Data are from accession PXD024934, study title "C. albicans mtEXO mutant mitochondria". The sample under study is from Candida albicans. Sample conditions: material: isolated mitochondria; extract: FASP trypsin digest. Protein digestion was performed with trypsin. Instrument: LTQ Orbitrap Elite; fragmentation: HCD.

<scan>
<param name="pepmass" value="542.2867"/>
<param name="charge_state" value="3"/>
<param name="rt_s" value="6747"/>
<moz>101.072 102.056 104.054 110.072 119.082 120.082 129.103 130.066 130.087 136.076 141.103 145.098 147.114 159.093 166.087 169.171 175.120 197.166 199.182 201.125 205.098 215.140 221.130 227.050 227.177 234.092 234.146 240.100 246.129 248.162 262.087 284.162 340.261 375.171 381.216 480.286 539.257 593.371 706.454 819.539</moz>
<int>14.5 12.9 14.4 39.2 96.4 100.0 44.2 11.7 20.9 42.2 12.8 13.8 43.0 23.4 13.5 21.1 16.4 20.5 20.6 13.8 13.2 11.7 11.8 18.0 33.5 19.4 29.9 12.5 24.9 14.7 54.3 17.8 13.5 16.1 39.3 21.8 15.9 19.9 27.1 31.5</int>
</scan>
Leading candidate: IMDSALVTAALYSNR
Conf.: 60%
Ion assignments:
| m/z | ion |
|---|---|
| 136.076 | imm Y |
| 175.120 | y1 |
| 539.257 | y4 |
| 104.054 | imm M |